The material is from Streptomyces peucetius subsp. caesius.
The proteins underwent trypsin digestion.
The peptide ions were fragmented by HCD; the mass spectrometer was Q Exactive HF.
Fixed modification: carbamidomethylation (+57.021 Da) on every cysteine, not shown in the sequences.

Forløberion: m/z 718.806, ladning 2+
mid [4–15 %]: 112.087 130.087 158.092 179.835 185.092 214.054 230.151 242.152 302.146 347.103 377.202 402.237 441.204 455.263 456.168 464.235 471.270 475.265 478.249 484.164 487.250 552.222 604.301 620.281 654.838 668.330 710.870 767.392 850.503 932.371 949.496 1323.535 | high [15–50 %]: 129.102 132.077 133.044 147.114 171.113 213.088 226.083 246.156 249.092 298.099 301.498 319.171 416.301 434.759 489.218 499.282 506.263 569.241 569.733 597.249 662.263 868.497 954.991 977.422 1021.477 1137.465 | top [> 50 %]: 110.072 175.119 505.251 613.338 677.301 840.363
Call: IGECHYGDWSGR (prob. 99%)
Mods: only the fixed ones | Chemical formula: C61H85N19O20S | Explained intensity: 53% | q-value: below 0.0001 | Residues the ladder does not order: S10-G11
Peak identities: 110.072 = imm H | 112.087 = imm R-NH3 | 133.044 = imm C(cam) | 158.092 = y1-NH3 | 171.113 = b2 | 175.119 = y1 | 298.099 = int CH | 302.146 = y3-NH3 | 319.171 = y3 | 347.103 = int GEC | 484.164 = int GECH | 487.250 = y4-H2O | 489.218 = y8^2 | 505.251 = y4 | 569.241 = y9^2 | 597.249 = b5 | 620.281 = y5 | 662.263 = y11^2 | 677.301 = y6 | 840.363 = y7 | 932.371 = b8 | 977.422 = y8 | 1137.465 = y9 | 1323.535 = y11